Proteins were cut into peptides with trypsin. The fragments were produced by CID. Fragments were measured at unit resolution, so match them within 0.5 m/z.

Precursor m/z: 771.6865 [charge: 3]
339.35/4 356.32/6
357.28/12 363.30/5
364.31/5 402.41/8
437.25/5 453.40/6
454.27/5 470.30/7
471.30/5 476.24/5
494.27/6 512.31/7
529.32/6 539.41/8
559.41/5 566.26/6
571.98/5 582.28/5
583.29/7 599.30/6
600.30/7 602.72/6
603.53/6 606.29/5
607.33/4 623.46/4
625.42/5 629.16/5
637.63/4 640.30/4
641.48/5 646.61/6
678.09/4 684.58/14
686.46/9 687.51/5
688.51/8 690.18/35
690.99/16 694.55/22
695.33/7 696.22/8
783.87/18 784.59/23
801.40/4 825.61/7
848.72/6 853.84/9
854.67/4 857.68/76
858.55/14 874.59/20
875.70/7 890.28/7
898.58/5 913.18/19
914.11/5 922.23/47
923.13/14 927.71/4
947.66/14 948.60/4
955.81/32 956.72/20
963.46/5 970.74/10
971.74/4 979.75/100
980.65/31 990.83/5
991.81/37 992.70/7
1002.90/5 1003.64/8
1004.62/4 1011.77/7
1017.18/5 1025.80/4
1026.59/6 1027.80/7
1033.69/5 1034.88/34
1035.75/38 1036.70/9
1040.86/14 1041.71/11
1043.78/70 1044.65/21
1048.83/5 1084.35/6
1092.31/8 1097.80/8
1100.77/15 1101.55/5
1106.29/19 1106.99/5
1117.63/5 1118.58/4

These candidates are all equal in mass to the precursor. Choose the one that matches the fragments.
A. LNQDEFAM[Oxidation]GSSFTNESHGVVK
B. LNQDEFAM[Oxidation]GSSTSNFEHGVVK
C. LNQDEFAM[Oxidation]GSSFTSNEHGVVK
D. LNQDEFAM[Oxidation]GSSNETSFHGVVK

D, LNQDEFAM[Oxidation]GSSNETSFHGVVK.

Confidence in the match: confident
Peak annotations: b3 (356.32); y5 (539.41); b5 (600.30); y6 (686.46); y6 M+1 (687.51); y19^3 (696.22); y15^2 (783.87); y16^2 (857.68); y8 (874.59); y8 M+1 (875.70); y17^2 (922.23); y18^2 (979.75); y9 (1003.64); y9 M+1 (1004.62); b19^2 (1034.88); y19^2 (1043.78); y20^2 (1100.77); y10 (1117.63)